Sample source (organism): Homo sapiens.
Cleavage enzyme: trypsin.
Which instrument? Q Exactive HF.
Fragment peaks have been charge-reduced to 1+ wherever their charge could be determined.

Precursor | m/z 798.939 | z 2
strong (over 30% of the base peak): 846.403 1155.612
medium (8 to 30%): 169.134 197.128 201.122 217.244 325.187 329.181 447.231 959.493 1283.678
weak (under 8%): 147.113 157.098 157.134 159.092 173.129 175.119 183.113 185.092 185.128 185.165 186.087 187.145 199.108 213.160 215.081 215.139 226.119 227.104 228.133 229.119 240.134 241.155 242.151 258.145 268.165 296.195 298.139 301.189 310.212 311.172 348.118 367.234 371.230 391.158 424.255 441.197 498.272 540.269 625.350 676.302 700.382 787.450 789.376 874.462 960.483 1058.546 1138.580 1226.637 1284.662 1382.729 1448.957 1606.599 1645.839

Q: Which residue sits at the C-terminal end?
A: Arginine, R.

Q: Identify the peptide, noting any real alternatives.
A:
1) ITVGAPVIGLNDSGGAR	99%

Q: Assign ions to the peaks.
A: 175.119 y1+, 447.231 y5+, 676.302 y7+, 789.376 y8+, 846.403 y9+, 959.493 y10+, 1058.546 y11+, 1155.612 y12+, 1226.637 y13+, 1283.678 y14+, 1382.729 y15+, 215.139 b2+, 371.230 b4+, 1138.580 y12-NH3+, 197.128 b2-H2O+, 296.195 b3-H2O+, 424.255 b5-H2O+, 187.145 a2+, 157.098 internal-VG, 173.129 internal-TV-CO, 183.113 internal-TV-H2O, 185.165 internal-VI-CO, 186.087 internal-GGA, 201.122 internal-TV, 213.160 internal-VI, 226.119 internal-GAP, 228.133 internal-LN, 240.134 internal-TVG-H2O, 258.145 internal-TVG, 268.165 internal-APV, 310.212 internal-PVI, 325.187 internal-VGAP, 329.181 internal-TVGA, 367.234 internal-PVIG

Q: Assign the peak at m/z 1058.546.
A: The identity of the m/z 1058.546 peak is y11+: the last 11 residues (VIGLNDSGGAR), charge 1+.

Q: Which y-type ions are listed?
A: y1, y5, y7, y8, y9, y10, y11, y12, y13, y14 and y15.